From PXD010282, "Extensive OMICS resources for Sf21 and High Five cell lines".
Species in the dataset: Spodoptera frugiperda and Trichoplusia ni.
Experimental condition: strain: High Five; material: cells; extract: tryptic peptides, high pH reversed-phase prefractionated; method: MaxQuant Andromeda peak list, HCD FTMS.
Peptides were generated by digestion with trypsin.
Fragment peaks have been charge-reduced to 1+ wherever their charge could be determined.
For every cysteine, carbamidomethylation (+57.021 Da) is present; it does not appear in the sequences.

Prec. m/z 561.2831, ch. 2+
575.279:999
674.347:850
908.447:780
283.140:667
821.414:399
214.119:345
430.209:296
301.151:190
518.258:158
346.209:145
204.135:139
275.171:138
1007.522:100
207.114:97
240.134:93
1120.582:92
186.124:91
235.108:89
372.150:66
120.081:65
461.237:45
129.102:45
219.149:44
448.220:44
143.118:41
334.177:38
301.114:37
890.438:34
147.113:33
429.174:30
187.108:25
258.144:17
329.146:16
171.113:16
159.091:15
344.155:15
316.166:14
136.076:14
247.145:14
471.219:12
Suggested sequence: (carb)-AVSFVGGDAAGK [highly likely, 85%]
Modifications: carbamylation on the N-terminus
Chemical formula: C48H76N14O17
Calculated monoisotopic mass: 1120.5513 Da
Error: +0.3 ppm
Explained intensity: 94%
Backbone bonds with an ion: 11 of 11
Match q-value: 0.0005
Peak identities: [(120.081, "imm. F"), (129.102, "y1-H2O"), (147.113, "y1"), (186.124, "a2"), (187.108, "y2-NH3"), (204.135, "y2"), (207.114, "internal SF-CO"), (214.119, "b2"), (219.149, "internal FV-CO"), (235.108, "internal SF"), (247.145, "internal FV"), (258.144, "y3-NH3"), (275.171, "y3"), (283.140, "b3-H2O"), (301.114, "internal GGDA"), (301.151, "b3"), (316.166, "internal VSF-H2O"), (329.146, "internal VGGD"), (334.177, "internal VSF"), (346.209, "y4"), (430.209, "b4-H2O"), (448.220, "b4"), (461.237, "y5"), (518.258, "y6"), (575.279, "y7"), (674.347, "y8"), (821.414, "y9"), (890.438, "y10-H2O"), (908.447, "y10"), (1007.522, "y11")]